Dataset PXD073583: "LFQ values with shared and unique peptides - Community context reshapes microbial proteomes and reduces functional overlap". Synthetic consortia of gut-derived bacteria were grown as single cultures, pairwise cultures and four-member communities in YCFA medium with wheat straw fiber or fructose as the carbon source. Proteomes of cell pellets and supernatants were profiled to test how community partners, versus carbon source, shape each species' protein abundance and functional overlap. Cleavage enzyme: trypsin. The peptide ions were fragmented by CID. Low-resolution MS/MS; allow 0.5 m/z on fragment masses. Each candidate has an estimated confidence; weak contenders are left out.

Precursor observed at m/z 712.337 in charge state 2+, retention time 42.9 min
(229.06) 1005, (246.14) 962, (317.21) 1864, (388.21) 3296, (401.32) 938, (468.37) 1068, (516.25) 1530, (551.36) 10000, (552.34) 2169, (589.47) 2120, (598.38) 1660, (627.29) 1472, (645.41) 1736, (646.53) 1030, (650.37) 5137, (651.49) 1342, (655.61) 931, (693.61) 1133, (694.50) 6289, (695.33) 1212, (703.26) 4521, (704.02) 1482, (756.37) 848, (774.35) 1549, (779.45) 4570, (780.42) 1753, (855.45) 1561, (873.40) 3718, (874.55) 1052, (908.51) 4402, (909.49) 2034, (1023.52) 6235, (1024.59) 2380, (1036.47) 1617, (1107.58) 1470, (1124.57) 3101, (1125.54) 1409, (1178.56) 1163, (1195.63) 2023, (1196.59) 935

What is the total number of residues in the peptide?
Number of residues: 13.

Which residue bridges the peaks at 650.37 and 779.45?
The gap amounts to 129.08; the matching residue is glutamate (E) at residue mass 129.04.

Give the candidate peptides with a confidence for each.
* LDATDEEVYAAAR | 0.99

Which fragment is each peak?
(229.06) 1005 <b2>, (246.14) 962 <y2>, (317.21) 1864 <y3>, (388.21) 3296 <y4>, (401.32) 938 <b4>, (468.37) 1068 <unassigned>, (516.25) 1530 <b5>, (551.36) 10000 <y5>, (552.34) 2169 <y5 isotope>, (589.47) 2120 <y11-H2O^2>, (598.38) 1660 <y11^2>, (627.29) 1472 <b6-H2O>, (645.41) 1736 <b6>, (646.53) 1030 <unassigned>, (650.37) 5137 <y6>, (651.49) 1342 <y6 isotope>, (655.61) 931 <unassigned>, (693.61) 1133 <unassigned>, (694.50) 6289 <unassigned>, (695.33) 1212 <unassigned>, (703.26) 4521 <parent-H2O^2>, (704.02) 1482 <unassigned>, (756.37) 848 <b7-H2O>, (774.35) 1549 <b7>, (779.45) 4570 <y7>, (780.42) 1753 <y7 isotope>, (855.45) 1561 <b8-H2O>, (873.40) 3718 <b8>, (874.55) 1052 <b8 isotope>, (908.51) 4402 <y8>, (909.49) 2034 <y8 isotope>, (1023.52) 6235 <y9>, (1024.59) 2380 <y9 isotope>, (1036.47) 1617 <b9>, (1107.58) 1470 <b10>, (1124.57) 3101 <y10>, (1125.54) 1409 <y10 isotope>, (1178.56) 1163 <b11>, (1195.63) 2023 <y11>, (1196.59) 935 <y11 isotope>